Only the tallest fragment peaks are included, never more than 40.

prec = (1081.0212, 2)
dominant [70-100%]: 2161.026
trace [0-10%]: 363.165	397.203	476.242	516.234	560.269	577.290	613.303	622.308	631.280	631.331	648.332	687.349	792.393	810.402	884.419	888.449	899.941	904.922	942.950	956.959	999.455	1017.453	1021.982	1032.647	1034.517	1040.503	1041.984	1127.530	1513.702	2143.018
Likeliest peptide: TFNLTAGSLESTEHTYVYK, probability 99%
PTMs: none
Calculated mass: 2160.0375 Da
Error: -4.5 ppm
Matched intensity: 88%
Bond coverage: 9 of 18
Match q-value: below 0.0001
Taxon: Bos taurus
Peak annotations:
- 363.165: b3
- 476.242: b4
- 560.269: b5-NH3
- 577.290: b5
- 648.332: b6
- 687.349: b7-H2O
- 792.393: b8
- 810.402: y6
- 888.449: b9-NH3
- 899.941: y16^2
- 956.959: y17^2
- 999.455: b18-NH3^2
- 1021.982: y18-NH3^2
- 1034.517: b10
- 1040.503: y8
- 1127.530: y9
- 1513.702: y13
- 2161.026: parent

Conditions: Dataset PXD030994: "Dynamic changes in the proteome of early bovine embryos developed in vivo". Source organism: Bos taurus. Sample details: strain: Holstein (donor dams); material: pooled embryos; setting: developed in vivo; time: 8-12 cell stage. Proteins were subjected to digestion with trypsin. What were the spectra measured on? timsTOF Pro.